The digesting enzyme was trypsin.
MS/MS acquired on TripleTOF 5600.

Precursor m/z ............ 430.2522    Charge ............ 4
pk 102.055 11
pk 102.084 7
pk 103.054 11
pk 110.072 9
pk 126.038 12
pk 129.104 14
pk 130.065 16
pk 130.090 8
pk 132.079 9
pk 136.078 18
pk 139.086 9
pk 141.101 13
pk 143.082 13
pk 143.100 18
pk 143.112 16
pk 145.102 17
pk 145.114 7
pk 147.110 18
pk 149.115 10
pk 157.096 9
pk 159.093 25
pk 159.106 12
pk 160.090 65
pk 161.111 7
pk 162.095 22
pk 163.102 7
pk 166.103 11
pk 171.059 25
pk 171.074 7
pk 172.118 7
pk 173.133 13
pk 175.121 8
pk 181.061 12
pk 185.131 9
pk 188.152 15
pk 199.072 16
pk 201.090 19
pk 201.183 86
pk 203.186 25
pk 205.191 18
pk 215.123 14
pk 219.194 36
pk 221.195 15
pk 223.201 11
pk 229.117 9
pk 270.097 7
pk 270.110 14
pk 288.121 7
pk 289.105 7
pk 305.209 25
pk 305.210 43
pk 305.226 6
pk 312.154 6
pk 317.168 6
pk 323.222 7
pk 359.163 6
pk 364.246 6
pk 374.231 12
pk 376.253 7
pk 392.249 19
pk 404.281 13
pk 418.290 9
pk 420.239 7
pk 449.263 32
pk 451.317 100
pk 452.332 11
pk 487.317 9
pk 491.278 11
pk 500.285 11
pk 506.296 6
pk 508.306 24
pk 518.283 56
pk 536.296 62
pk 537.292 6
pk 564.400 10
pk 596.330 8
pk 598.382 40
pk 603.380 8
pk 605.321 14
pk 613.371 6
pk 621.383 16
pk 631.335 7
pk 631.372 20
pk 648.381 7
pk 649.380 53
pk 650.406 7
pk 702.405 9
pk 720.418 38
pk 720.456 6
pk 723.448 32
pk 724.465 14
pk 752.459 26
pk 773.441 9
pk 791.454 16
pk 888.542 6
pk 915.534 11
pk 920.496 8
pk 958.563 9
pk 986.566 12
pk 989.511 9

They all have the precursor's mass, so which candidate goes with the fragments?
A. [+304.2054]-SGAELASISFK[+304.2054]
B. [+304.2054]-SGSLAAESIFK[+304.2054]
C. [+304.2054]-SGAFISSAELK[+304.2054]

Select B ([+304.2054]-SGSLAAESIFK[+304.2054]). Totals of matched b and y ions: 5 for A, 8 for B and 4 for C.

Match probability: 99%
Peak labels: 451.317 [y(1)]; 598.382 [y(2)]; 449.263 [b(2)]; 536.296 [b(3)]; 649.380 [b(4)]; 720.418 [b(5)]; 791.454 [b(6)]; 920.496 [b(7)]; 491.278 [y(6)-NH3++]; 518.283 [b(3)-H2O]; 631.372 [b(4)-H2O]; 702.405 [b(5)-H2O]; 773.441 [b(6)-H2O]; 989.511 [b(8)-H2O]; 364.246 [a(1)]; 508.306 [a(3)]; 621.383 [a(4)]; 102.055 [imm E]; 305.210 [cleaved tag]